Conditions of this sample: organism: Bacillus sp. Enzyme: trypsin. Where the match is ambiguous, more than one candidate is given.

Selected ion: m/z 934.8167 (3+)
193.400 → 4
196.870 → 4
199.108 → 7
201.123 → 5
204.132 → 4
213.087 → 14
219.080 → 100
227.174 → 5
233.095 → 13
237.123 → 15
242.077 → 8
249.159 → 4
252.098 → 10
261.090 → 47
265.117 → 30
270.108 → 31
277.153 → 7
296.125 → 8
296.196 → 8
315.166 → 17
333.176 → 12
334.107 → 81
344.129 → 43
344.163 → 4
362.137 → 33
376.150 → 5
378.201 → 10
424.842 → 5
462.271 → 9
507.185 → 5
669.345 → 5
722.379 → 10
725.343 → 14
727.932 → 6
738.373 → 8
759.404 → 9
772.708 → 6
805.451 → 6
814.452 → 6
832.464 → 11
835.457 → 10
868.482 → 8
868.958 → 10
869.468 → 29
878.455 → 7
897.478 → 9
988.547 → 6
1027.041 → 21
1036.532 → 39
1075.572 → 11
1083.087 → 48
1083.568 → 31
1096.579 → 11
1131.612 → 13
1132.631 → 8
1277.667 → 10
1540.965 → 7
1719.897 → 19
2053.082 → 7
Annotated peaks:
204.13,y2 +GK
333.18,y3 +E
722.38,y6 +FNK
835.46,y7 +L
868.96,y16^2+
1083.09,y20^2+
261.09,b2 +ME
362.14,b3 +T
315.17,y3-18
1719.90,y16-17
344.13,b3-18
507.19,b4-18
233.10,a2
378.20,internal TYI
Proposed peptide: METYILSLDQGTTSSRAILFNKEGK
Assignment confidence: 0.90
Not ruled out: nothing close
PTMs: none; Calculated monoisotopic mass: 2801.4269 Da; Mass error: +0.5 ppm; Backbone bonds with an ion: 8 of 24; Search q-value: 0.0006; Order taken from the database: M1-E2, Y4-I5, L6-D9, Q10-I18, F20-K22, G24-K25